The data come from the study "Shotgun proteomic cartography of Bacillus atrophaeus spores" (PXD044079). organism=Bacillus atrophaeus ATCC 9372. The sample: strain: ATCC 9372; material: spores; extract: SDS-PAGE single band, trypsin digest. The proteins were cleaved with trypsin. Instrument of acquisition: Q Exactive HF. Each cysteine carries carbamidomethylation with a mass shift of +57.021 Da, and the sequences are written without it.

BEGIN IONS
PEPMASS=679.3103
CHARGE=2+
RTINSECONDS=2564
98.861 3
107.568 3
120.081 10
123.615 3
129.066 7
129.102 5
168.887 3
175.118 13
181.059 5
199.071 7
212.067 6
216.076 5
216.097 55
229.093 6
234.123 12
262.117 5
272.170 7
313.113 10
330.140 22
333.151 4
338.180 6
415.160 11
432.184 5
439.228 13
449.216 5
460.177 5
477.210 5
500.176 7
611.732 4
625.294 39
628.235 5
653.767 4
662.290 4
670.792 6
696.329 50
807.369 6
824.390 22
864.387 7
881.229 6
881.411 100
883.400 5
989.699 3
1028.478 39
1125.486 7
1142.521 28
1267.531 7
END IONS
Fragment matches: 175.118 y1 +R; 338.180 y2 +Y; 439.228 y3 +T; 625.294 y5 +GE; 696.329 y6 +A; 824.390 y7 +Q; 881.411 y8 +G; 1028.478 y9 +F; 1142.521 y10 +N; 216.097 b2 +TN; 330.140 b3 +N; 477.210 b4 +F; 662.290 b6 +GQ; 807.369 y7-NH3; 864.387 y8-NH3; 1125.486 y10-NH3; 199.071 b2-NH3; 313.113 b3-NH3; 460.177 b4-NH3; 449.216 a4; 670.792 p-NH3^2; 129.066 internal AG; 229.093 internal NN; 234.123 internal NF-CO; 262.117 internal NF; 120.081 F immonium
Proposed peptide: TNNFGQAGETYR - almost certain, 99%
PTMs: none
Precursor mass error: +0.2 ppm
Explained intensity: 83%
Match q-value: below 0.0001
Protein match: Catalase (BATR1942_17275, A0ABM5M2Q5)
Organism: Bacillus atrophaeus
Observed mass: 1356.606 Da
Residues the ladder does not order: T1-N2, G8-E9